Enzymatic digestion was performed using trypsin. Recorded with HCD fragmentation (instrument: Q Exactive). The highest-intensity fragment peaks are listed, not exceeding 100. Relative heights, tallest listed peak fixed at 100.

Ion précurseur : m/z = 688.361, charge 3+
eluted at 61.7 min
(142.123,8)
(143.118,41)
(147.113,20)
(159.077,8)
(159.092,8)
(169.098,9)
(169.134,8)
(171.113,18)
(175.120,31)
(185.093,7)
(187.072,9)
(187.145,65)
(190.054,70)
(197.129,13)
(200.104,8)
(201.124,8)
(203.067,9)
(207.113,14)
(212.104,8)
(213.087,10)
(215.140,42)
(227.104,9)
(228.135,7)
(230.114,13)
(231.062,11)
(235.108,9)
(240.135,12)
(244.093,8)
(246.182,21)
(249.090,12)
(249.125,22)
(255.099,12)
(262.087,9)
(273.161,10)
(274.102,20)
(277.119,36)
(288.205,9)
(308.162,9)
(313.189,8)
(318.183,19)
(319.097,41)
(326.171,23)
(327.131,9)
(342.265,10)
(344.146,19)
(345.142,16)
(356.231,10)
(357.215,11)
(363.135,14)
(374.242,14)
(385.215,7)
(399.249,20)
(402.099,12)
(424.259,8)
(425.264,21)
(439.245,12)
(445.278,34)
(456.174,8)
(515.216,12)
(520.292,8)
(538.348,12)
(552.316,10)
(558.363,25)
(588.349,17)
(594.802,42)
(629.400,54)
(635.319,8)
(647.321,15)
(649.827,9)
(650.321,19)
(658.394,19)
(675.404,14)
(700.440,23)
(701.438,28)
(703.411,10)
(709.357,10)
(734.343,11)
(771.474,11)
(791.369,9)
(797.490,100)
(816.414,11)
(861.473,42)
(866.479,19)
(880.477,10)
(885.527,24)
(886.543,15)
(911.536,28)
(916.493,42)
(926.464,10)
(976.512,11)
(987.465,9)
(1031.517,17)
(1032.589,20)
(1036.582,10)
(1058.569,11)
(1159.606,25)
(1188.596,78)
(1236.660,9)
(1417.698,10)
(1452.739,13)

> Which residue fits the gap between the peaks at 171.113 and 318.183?
The residue matching the gap of 147.070 is phenylalanine (F), residue mass 147.068.

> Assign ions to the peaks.
147.113 = y1+, 246.182 = y2+, 374.242 = y3+, 445.278 = y4+, 558.363 = y5+, 629.400 = y6+, 700.440 = y7+, 797.490 = y8+, 399.249 = y8++, 911.536 = y9+, 1058.569 = y10+, 171.113 = b2+, 318.183 = b3+, 356.231 = y3-H2O+, 357.215 = y3-NH3+, 143.118 = a2+, 240.135 = int. PAA, 274.102 = int. SDA, 313.189 = int. LAQ, 345.142 = int. SDAA, 363.135 = int. TM[+15.9949]N, 424.259 = int. PAALA, 552.316 = int. PAALAQ

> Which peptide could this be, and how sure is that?
GLFESDAALTM[+15.9949]NPAALAQVK
Confidence in the match: strong, 90%

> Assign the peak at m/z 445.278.
m/z 445.278 is y4+: the last 4 residues (AQVK), charge 1+.

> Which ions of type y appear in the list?
y1, y2, y3, y4, y5, y6, y7, y8, y9 and y10.

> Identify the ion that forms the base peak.
m/z 797.490: y8+, the last 8 residues (PAALAQVK), charge 1+.

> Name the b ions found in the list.
b2 and b3.